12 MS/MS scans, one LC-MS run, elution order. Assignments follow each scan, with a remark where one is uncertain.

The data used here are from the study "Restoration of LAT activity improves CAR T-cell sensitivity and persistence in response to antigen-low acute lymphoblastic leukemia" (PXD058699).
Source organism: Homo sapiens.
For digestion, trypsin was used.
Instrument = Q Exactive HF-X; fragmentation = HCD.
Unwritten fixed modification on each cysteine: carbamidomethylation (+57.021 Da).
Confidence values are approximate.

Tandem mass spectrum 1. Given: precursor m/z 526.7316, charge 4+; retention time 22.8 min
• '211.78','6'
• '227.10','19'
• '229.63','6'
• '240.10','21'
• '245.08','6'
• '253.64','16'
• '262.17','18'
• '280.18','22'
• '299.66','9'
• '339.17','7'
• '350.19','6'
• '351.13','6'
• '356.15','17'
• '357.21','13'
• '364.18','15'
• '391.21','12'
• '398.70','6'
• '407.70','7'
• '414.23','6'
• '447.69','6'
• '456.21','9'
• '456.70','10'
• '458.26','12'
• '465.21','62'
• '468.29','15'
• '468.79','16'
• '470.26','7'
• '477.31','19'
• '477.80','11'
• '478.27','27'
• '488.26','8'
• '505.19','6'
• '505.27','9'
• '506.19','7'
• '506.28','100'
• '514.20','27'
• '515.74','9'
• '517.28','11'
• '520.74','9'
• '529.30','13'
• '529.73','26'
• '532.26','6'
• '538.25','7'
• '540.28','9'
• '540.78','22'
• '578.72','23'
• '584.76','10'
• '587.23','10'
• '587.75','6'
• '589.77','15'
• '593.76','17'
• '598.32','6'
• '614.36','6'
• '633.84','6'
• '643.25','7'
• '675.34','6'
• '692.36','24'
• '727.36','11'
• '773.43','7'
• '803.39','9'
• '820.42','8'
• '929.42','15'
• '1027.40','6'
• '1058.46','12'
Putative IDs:
1) R[Label:13C(6)]GHTAS[Phospho]ESDEQQWPEEK[Label:2H(4)], near certain, 98%
Precursor mass error: +1.6 ppm | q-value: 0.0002 | Source protein: Sister chromatid cohesion protein PDS5 homolog B (PDS5B, Q9NTI5) | Protein positions: 1252-1268
Matched peaks: y2 280.18 | y4 506.28 | y4++ 253.64 | y5 692.36 | y6 820.42 | b3 357.21 | b4 458.26 | b4++ 229.63 | b5 529.30 | b9 1027.40 | b9++ 514.20 | b10++ 578.72 | y2-H2O 262.17 | y3-H2O 391.21 | y6-NH3 803.39 | b6-H3PO4 598.32 | b6-H3PO4++ 299.66 | b7-H3PO4 727.36 | b7-H3PO4++ 364.18 | b8-H3PO4++ 407.70 | b9-H3PO4 929.42 | b9-H3PO4++ 465.21 | b9-H2O++ 505.19 | b10-H3PO4 1058.46 | b10-H3PO4++ 529.73 | b11-H3PO4++ 593.76 | int PE 227.10 | int DE 245.08 | int PEE 356.15

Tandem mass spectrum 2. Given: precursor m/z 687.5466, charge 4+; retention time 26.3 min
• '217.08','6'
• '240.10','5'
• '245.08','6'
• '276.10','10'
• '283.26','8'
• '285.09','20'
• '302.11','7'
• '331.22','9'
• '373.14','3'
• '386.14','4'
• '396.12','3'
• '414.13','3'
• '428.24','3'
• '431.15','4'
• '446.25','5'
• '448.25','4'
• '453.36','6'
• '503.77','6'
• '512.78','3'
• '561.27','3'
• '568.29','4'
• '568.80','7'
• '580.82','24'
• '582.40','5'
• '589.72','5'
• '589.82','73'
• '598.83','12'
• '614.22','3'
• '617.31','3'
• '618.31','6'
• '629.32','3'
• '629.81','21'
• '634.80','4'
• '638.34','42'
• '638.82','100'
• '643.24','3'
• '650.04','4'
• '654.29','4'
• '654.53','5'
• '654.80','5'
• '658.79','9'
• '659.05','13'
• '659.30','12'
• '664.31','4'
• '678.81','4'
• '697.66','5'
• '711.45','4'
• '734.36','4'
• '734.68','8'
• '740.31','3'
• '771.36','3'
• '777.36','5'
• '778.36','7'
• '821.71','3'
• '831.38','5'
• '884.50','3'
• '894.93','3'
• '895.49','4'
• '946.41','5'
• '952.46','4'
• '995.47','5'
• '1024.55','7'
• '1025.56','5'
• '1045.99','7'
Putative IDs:
1) WDEQTSNTK[Label:2H(4)]GDDDEES[Phospho]DEEAVK[Label:2H(4)]K[Label:2H(4)], very likely, 90%
Precursor mass error: +1.9 ppm | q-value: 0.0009 | Source protein: U4/U6 small nuclear ribonucleoprotein Prp3 (PRPF3, O43395) | Protein positions: 604-626
Matched peaks: y2 283.26 | y4 453.36 | y5 582.40 | y6 711.45 | b2 302.11 | b3 431.15 | y8-H3PO4 895.49 | y8-H3PO4++ 448.25 | y9-H3PO4 1024.55 | y9-H3PO4++ 512.78 | y11-H3PO4++ 634.80 | y14-H3PO4++ 778.36 | y16-H3PO4++ 894.93 | y18-H3PO4++ 995.47 | y19-H3PO4++ 1045.99 | b5-NH3 643.24 | b13-NH3++ 740.31

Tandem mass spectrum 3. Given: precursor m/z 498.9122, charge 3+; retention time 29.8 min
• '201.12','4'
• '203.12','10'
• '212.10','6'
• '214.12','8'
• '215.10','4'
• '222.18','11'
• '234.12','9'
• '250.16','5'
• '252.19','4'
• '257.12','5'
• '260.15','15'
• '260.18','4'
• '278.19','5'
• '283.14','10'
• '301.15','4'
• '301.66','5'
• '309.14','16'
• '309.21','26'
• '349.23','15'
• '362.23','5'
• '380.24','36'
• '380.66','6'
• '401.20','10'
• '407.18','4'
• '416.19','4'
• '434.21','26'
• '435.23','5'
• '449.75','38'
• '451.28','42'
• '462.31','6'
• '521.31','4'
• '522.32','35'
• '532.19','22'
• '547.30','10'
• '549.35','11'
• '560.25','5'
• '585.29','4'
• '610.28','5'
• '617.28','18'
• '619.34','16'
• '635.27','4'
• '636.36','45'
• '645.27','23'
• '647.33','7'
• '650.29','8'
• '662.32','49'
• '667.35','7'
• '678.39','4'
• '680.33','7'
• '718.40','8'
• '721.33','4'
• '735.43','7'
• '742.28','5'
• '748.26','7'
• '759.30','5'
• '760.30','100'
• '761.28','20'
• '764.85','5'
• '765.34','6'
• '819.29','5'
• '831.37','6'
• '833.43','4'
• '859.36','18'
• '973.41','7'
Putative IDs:
1) SR[Label:13C(6)]S[Phospho]DIDVNAAASAK[Label:2H(4)], very likely, 90%
2) S[Phospho]R[Label:13C(6)]SDIDVNAAASAK[Label:2H(4)], long shot, 10%
Precursor mass error: +1.8 ppm | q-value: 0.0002 | Source protein: CLIP-associating protein 1 (CLASP1, Q7Z460) | Protein positions: 598-611
Matched peaks (best match): y2 222.18 | y3 309.21 | y4 380.24 | y5 451.28 | y6 522.32 | y7 636.36 | y8 735.43 | b2 250.16 | b4 532.19 | b5 645.27 | b6 760.30 | b6++ 380.66 | b7 859.36 | b8 973.41 | y4-H2O 362.23 | y7-NH3 619.34 | y8-NH3 718.40 | y9-NH3 833.43 | b4-H3PO4 434.21 | b5-H3PO4 547.30 | b6-H3PO4 662.32 | b6-H2O 742.28 | a5 617.28 | a7 831.37 | int VN 214.12 | int DV 215.10 | int NAA 257.12 | int AAAS 301.15

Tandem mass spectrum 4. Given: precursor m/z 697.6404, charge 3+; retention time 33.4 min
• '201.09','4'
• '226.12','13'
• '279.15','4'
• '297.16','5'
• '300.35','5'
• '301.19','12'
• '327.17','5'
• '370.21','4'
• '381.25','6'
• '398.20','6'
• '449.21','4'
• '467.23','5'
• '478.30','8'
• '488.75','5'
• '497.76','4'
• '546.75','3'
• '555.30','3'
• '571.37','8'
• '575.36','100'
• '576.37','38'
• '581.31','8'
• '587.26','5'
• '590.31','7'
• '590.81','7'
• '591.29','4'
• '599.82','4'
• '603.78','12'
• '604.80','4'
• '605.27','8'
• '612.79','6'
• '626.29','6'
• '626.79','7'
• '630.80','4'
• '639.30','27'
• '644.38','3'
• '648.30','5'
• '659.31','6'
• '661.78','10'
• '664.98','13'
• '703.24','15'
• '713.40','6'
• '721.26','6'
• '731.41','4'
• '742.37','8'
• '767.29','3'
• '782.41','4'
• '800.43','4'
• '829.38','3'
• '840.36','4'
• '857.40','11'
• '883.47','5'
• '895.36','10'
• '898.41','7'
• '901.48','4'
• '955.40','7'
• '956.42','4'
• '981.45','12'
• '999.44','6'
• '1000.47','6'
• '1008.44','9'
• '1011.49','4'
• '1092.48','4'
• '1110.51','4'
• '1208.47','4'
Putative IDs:
1) DAENHEAQLKN[Deamidated]GSLDS[Phospho]PGK, very likely, 85%
Precursor mass error: +1.9 ppm | Source protein: Nuclear migration protein nudC (NUDC, Q9Y266) | Protein positions: 124-142
Matched peaks: y3 301.19 | y8 840.36 | b7 767.29 | b8 895.36 | b9 1008.44 | b11++ 626.29 | y4-H3PO4 370.21 | y8-H3PO4 742.37 | y9-H3PO4 857.40 | precursor-H3PO4+++ 664.98 | b11++ isotope 626.79

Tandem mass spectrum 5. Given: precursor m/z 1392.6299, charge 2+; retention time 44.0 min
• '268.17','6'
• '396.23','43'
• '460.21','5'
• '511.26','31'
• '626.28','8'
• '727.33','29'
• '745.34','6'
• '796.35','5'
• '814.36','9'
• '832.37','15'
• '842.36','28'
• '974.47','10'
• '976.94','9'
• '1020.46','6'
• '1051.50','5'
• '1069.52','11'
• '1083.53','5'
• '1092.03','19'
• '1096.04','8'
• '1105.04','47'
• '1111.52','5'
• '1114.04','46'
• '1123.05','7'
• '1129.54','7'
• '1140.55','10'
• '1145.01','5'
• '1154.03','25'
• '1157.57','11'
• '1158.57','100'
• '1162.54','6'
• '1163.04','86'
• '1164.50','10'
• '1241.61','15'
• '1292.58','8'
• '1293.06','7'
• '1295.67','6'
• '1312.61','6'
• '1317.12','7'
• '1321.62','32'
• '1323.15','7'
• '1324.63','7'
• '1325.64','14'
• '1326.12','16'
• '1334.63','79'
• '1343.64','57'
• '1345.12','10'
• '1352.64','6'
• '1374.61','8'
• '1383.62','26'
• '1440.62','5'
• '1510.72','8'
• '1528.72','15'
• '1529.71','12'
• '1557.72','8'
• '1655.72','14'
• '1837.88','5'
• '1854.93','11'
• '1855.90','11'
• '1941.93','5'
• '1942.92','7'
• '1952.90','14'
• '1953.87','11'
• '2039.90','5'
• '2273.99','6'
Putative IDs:
1) LSSGDPSTSPSLSQTT[Phospho]PSK[Label:2H(4)]DTDDQSR[Label:13C(6)], very likely, 95%
Precursor mass error: +2.6 ppm | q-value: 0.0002 | Source protein: Protein phosphatase EYA3 (EYA3, Q99504) | Protein positions: 254-279
Matched peaks: y2 268.17 | y3 396.23 | y4 511.26 | y5 626.28 | y6 727.33 | y7 842.36 | y8 974.47 | y10 1158.57 | y12 1440.62 | y14 1655.72 | y17 1952.90 | y17++ 976.94 | y18 2039.90 | y18++ 1020.46 | y21++ 1163.04 | y24++ 1292.58 | b5 460.21 | b8 745.34 | b9 832.37 | b12 1129.54 | b19 1942.92 | b22 2273.99 | y10-H2O 1140.55 | y11-H3PO4 1241.61 | y14-H3PO4 1557.72 | y17-H3PO4 1854.93 | y18-H3PO4 1941.93 | y21-H3PO4++ 1114.04 | y21-H2O++ 1154.03 | b9-H2O 814.36 | b12-H2O 1111.52 | b16-H3PO4 1528.72 | precursor-H3PO4++ 1343.64 | precursor-H2O++ 1383.62

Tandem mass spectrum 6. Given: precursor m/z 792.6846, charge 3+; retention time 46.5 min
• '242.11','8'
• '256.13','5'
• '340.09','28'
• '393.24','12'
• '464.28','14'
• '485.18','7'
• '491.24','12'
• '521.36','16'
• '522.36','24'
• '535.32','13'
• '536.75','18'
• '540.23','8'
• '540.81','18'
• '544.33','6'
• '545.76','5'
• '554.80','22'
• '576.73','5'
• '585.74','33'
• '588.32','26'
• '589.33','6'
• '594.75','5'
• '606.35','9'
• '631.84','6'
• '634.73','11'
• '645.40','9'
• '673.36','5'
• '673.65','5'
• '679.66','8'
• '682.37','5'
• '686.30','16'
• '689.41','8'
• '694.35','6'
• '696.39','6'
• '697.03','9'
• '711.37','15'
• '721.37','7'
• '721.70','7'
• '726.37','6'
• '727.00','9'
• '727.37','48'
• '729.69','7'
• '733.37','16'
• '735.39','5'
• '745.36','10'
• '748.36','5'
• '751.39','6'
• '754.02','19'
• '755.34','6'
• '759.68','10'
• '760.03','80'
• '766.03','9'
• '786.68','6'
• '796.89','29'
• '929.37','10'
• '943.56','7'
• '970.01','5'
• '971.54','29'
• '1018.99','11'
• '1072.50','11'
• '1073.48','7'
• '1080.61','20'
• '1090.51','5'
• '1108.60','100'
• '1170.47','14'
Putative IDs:
1) GNLELR[Label:13C(6)]PGGAHPGTCS[Phospho]PSR[Label:13C(6)]PGS[Phospho], likely, 75%
2) GNLELR[Label:13C(6)]PGGAHPGT[Phospho]CSPSR[Label:13C(6)]PGS[Phospho], long shot, 5%
3) GNLELR[Label:13C(6)]PGGAHPGTCS[Phospho]PS[Phospho]R[Label:13C(6)]PGS, long shot, 5%
Source protein: CDK5 regulatory subunit-associated protein 2 (CDK5RAP2, Q96SN8) | Protein positions: 1872-1893
Matched peaks (best match): y3 340.09 | y6 686.30 | y11++ 634.73 | b6 689.41 | b10 971.54 | b11 1108.60 | b11++ 554.80 | b13++ 631.84 | b14++ 682.37 | b19++ 1018.99 | y3-H3PO4 242.11 | y4-NH3 485.18 | y6-H3PO4 588.32 | y11-H3PO4 1170.47 | y11-H3PO4++ 585.74 | b14-H2O++ 673.36 | b16-H3PO4++ 796.89 | a11 1080.61 | precursor-H3PO4+++ 760.03 | precursor-H2O+++ 786.68 | int PGT 256.13

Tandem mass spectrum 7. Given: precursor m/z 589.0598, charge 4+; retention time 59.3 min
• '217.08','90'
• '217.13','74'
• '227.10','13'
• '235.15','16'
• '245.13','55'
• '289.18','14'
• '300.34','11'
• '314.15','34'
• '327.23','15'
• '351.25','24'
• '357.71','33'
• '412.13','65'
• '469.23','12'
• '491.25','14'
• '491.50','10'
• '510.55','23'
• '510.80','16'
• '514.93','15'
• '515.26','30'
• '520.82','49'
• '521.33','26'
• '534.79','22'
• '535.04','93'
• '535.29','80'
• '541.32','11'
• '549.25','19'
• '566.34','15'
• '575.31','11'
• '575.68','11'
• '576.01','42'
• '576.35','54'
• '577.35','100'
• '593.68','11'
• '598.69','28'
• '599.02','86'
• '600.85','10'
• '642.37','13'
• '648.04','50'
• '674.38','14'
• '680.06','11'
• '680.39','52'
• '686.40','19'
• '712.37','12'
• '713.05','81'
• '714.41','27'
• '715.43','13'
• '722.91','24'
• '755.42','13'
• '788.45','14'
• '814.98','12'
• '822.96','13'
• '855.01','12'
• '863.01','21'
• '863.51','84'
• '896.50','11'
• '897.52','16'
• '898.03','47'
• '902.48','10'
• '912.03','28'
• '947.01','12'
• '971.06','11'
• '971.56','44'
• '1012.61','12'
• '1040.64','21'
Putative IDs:
1) SEPFS[Phospho]PSLR[Label:13C(6)]PEPPK[Label:2H(4)]HPESIK[Label:2H(4)], very likely, 85%
Precursor mass error: +1.7 ppm | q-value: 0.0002 | Source protein: Bromodomain-containing protein 4 (BRD4, O60885) | Protein positions: 1122-1141
Matched peaks: y3 351.25 | y5 577.35 | y5++ 289.18 | y6 714.41 | y6++ 357.71 | y9 1040.64 | y9++ 520.82 | y15++ 863.51 | y15+++ 576.01 | y16++ 947.01 | y18+++ 713.05 | y18++++ 535.04 | b2 217.08 | y15-NH3++ 855.01 | y16-H3PO4++ 898.03 | y17-H3PO4++ 971.56 | int PPK[Label:2H(4)] 327.23 | int PFS[Phospho] 412.13 | int PSLR[Label:13C(6)]PE 686.40 | y18++++ isotope 535.29 | y15+++ isotope 576.35

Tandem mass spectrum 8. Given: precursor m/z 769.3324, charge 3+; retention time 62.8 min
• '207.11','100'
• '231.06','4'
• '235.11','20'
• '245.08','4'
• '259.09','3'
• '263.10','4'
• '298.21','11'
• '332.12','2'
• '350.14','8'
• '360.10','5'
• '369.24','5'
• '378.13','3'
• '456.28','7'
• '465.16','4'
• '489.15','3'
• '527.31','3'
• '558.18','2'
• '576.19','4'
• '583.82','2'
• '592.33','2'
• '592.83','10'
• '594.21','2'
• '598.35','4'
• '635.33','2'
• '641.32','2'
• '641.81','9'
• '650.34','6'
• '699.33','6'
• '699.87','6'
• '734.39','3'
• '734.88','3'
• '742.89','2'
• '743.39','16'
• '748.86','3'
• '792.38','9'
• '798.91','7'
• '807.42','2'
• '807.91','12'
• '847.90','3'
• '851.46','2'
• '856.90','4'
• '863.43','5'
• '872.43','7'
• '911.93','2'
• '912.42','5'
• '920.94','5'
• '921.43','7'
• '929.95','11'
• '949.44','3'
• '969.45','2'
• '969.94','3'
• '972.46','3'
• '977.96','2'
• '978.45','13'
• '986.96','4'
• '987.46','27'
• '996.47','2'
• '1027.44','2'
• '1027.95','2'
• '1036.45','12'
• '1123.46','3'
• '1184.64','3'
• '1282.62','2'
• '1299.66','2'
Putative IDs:
1) SFDDEESVDGNR[Label:13C(6)]PSS[Phospho]AASAFK[Label:2H(4)], toss-up, 50%
2) SFDDEESVDGNR[Label:13C(6)]PS[Phospho]SAASAFK[Label:2H(4)], toss-up, 50%
Source protein: CLIP-associating protein 2 (CLASP2, O75122) | Protein positions: 8-28
Matched peaks (best match): y2 298.21 | y3 369.24 | y4 456.28 | y5 527.31 | y6 598.35 | y9 949.44 | y12 1282.62 | y12++ 641.81 | y13++ 699.33 | y14++ 748.86 | y15++ 792.38 | y16++ 856.90 | y19++ 1036.45 | b2 235.11 | b3 350.14 | b4 465.16 | b5 594.21 | y9-H3PO4 851.46 | y12-H3PO4 1184.64 | y12-H3PO4++ 592.83 | y13-H3PO4 1299.66 | y13-H3PO4++ 650.34 | y14-H3PO4++ 699.87 | y15-H3PO4++ 743.39 | y16-H3PO4++ 807.91 | y16-H2O++ 847.90 | y17-H3PO4++ 872.43 | y17-H2O++ 912.42 | y18-H3PO4++ 929.95 | y19-H3PO4++ 987.46 | y19-H2O++ 1027.44 | a2 207.11 | int DD 231.06 | int DE 245.08 | int EE 259.09 | int FD 263.10 | int DDE 360.10 | int FDD 378.13 | int DDEE 489.15

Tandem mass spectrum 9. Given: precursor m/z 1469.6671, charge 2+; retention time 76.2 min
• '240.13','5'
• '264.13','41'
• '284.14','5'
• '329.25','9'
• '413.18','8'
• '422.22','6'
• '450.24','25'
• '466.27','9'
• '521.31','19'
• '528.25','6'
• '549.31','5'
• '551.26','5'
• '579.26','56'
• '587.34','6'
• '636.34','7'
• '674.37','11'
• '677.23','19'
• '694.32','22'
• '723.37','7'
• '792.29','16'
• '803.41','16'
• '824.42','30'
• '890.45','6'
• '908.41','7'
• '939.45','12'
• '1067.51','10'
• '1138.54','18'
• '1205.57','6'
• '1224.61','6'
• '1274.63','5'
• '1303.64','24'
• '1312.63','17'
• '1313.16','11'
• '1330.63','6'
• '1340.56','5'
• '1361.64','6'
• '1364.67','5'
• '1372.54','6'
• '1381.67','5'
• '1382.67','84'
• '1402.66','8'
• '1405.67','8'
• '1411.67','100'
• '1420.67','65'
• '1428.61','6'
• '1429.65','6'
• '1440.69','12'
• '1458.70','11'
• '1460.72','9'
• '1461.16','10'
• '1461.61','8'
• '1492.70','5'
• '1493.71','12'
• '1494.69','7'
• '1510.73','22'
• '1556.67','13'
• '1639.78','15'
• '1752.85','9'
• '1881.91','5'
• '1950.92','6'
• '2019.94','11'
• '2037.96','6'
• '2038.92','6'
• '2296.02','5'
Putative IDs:
1) SEPVK[Label:2H(4)]EESS[Phospho]ELEQPFAQDTSSVGPDR[Label:13C(6)], very likely, 95%
2) SEPVK[Label:2H(4)]EES[Phospho]SELEQPFAQDTSSVGPDR[Label:13C(6)], long shot, 5%
Precursor mass error: +1.2 ppm | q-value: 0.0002
Matched peaks (best match): y4 450.24 | y5 549.31 | y6 636.34 | y7 723.37 | y8 824.42 | y9 939.45 | y10 1067.51 | y11 1138.54 | y13 1382.67 | y14 1510.73 | y15 1639.78 | y16 1752.85 | y17 1881.91 | y24++ 1361.64 | b6 674.37 | b7 803.41 | b8 890.45 | b12 1428.61 | b13 1556.67 | y13-H2O 1364.67 | y14-H2O 1492.70 | y14-NH3 1493.71 | y18-H3PO4 1950.92 | y19-H3PO4 2037.96 | y21-H3PO4 2296.02 | y24-H3PO4++ 1312.63 | b12-H3PO4 1330.63 | b13-H3PO4 1458.70 | precursor-H3PO4++ 1420.67 | precursor-NH3++ 1461.16 | int PVK[Label:2H(4)] 329.25 | int PVK[Label:2H(4)]EE 587.34

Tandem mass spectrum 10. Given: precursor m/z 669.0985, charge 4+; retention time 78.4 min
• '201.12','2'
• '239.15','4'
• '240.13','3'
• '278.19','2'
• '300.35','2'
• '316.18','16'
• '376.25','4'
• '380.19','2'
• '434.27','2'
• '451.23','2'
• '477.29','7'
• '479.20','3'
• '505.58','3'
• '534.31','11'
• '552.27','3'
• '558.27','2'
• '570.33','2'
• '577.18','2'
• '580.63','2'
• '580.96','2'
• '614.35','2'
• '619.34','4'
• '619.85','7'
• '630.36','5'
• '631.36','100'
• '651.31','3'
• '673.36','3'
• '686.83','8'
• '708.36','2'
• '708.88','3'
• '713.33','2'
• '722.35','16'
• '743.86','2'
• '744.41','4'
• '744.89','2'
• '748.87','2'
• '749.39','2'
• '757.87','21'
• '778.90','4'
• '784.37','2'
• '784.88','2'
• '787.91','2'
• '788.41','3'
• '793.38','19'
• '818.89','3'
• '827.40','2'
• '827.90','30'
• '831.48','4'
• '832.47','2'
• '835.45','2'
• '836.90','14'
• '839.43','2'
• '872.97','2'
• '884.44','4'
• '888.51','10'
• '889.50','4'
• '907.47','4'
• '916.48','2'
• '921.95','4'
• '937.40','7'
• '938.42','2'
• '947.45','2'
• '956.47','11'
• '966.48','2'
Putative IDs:
1) GSQHS[Phospho]PTR[Label:13C(6)]PPVAAAAASLGSLPGPGAAR[Label:13C(6)], likely, 80%
2) GS[Phospho]QHSPTR[Label:13C(6)]PPVAAAAASLGSLPGPGAAR[Label:13C(6)], long shot, 20%
Source protein: Glucocorticoid-induced transcript 1 protein (GLCCI1, Q86VQ1) | Protein positions: 75-102
Matched peaks (best match): y5 477.29 | y5++ 239.15 | y6 534.31 | y7 631.36 | y7++ 316.18 | y9 831.48 | y10 888.51 | b5 577.18 | b8 937.40 | b12++ 651.31 | b13++ 686.83 | b14++ 722.35 | b15++ 757.87 | b15+++ 505.58 | b16++ 793.38 | b17++ 836.90 | b17+++ 558.27 | b19++ 921.95 | b5-H3PO4 479.20 | b8-H3PO4 839.43 | b14-H3PO4++ 673.36 | b14-H2O++ 713.33 | b15-H3PO4++ 708.88 | b15-H2O++ 748.87 | b16-H2O++ 784.37 | b17-H3PO4++ 787.91 | b17-H2O++ 827.90 | b18-H2O++ 884.44 | b19-H3PO4++ 872.97 | b20-H3PO4++ 916.48 | b20-H2O++ 956.47 | int SL 201.12 | int PGPGA 380.19 | b17-H3PO4++ isotope 788.41

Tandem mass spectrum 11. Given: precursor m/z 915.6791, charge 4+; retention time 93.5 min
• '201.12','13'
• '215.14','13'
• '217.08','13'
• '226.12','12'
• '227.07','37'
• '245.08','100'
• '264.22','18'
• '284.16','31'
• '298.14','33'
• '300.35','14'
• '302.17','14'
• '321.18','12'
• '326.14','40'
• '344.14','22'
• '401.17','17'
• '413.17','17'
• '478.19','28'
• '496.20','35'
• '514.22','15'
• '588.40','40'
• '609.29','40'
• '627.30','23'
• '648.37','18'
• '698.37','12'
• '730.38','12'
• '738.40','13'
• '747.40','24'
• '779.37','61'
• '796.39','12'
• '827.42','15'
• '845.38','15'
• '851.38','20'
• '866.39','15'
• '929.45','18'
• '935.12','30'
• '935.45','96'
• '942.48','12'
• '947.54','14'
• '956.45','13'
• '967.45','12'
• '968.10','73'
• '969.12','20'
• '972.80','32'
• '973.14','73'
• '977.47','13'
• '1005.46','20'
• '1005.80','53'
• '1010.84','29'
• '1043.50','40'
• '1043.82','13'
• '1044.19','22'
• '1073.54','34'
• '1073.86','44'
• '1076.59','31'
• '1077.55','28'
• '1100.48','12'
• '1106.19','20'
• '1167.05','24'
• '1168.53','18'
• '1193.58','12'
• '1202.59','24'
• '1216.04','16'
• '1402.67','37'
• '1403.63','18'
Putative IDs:
1) EDVSTLIGDDLASCK[Label:2H(4)]DETDES[Phospho]SK[Label:2H(4)]EETEPQVLK[Label:2H(4)], likely, 70%
2) EDVSTLIGDDLASCK[Label:2H(4)]DETDESS[Phospho]K[Label:2H(4)]EETEPQVLK[Label:2H(4)], long shot, 15%
Source protein: tRNA (guanine(6)-N(2))-methyltransferase THUMP3 (THUMPD3, Q9BV44) | Protein positions: 195-226
Matched peaks (best match): y2 264.22 | y5 588.40 | y8 947.54 | y9 1076.59 | y11++ 648.37 | y13++ 796.39 | y25+++ 968.10 | y26+++ 1005.80 | y27+++ 1043.50 | y29+++ 1106.19 | b2 245.08 | b3 344.14 | y13-H3PO4++ 747.40 | y14-NH3++ 845.38 | y17-H3PO4++ 977.47 | y21-H3PO4++ 1202.59 | y25-H3PO4++ 1402.67 | b2-H2O 227.07 | b3-H2O 326.14 | b4-H2O 413.17 | b6-H2O 627.30 | a2 217.08 | int TL 215.14 | int PQ 226.12 | int STL-H2O 284.16 | int STL 302.17 | int IGDD 401.17

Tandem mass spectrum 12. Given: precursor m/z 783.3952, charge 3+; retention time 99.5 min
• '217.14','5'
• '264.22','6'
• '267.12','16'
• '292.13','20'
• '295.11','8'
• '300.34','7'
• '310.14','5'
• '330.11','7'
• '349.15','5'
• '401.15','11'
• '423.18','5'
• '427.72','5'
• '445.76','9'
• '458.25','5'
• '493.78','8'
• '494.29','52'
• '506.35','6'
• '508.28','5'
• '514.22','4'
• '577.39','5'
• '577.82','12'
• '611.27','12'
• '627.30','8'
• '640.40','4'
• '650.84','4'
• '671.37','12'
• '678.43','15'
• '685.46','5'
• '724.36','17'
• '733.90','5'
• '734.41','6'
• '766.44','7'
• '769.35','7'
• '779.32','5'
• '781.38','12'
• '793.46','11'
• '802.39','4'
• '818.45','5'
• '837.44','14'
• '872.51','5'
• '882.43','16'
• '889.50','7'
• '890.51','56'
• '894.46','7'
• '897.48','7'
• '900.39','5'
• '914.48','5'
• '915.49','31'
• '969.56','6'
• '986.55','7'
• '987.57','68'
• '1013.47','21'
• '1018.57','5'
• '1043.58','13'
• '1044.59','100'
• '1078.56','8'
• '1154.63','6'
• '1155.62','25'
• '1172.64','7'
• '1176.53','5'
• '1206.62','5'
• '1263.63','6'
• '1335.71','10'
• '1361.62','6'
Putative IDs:
1) GSK[Label:2H(4)]S[Phospho]PDLLMYQGPPDTAEIIK[Label:2H(4)], very likely, 85%
2) GS[Phospho]K[Label:2H(4)]SPDLLMYQGPPDTAEIIK[Label:2H(4)], long shot, 15%
Precursor mass error: +0.7 ppm | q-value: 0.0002 | Source protein: Alpha-ketoglutarate dehydrogenase component 4 (KGD4, P82909) | Protein positions: 58-78
Matched peaks (best match): y2 264.22 | y4 506.35 | y5 577.39 | y6 678.43 | y7 793.46 | y8 890.51 | y8++ 445.76 | y9 987.57 | y9++ 494.29 | y10 1044.59 | y11 1172.64 | y12 1335.71 | b7 769.35 | b8 882.43 | b9 1013.47 | b10 1176.53 | b12 1361.62 | y8-H2O 872.51 | y9-H2O 969.56 | y11-H2O 1154.63 | y11-NH3 1155.62 | y11-H2O++ 577.82 | b7-H3PO4 671.37 | b9-H3PO4 915.49 | b9-H3PO4++ 458.25 | b10-H3PO4 1078.56 | b11-H3PO4 1206.62 | b12-H3PO4 1263.63 | int MY-CO 267.12 | int YQ 292.13 | int MY 295.11 | int PPD 310.14 | int YQG 349.15 | int PDTAE 514.22 | int PPDTAE 611.27 | int PDTAEI 627.30